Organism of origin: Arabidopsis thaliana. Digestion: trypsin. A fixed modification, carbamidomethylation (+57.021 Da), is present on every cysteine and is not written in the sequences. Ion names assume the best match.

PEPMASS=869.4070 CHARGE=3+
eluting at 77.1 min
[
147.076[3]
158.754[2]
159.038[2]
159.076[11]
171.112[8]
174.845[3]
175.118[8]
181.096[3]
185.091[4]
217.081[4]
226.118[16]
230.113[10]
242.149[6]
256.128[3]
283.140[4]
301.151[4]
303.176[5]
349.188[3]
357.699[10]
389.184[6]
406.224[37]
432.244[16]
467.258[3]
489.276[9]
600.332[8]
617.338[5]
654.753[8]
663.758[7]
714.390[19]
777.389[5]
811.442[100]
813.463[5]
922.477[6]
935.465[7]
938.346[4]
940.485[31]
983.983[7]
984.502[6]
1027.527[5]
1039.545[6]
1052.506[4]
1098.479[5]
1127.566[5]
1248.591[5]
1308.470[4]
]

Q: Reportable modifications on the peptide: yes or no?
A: No, nothing to report.

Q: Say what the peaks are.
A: 175.118 is y1 +R, 303.176 is y2 +Q, 489.276 is y4 +SV, 617.338 is y5 +Q, 714.390 is y6 +P, 357.699 is y6++, 811.442 is y7 +P, 406.224 is y7++, 940.485 is y8 +E, 1039.545 is y9 +V, 171.112 is b2 +GI, 242.149 is b3 +A, 467.258 is b5 +PQ, 777.389 is b7 +YF, 349.188 is y6-NH3++, 922.477 is y8-H2O, 217.081 is internal SE, 226.118 is internal PQ, 283.140 is internal NSV-H2O, 301.151 is internal NSV, 389.184 is internal PQY

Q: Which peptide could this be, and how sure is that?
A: GIAPQYFSEEDENSVEPPQSVQR
Certainty: firm

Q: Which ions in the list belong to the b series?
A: b2, b3, b5 and b7.

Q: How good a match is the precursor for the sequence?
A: The error is +2.3 ppm, given a calculated m/z of 869.4050.

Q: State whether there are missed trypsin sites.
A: Count: 0.

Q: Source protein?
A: Uncharacterized protein (AXX17_At4g41230, A0A178UUC0), residues 3787 to 3809; the same sequence is also encoded elsewhere (other genes: 4).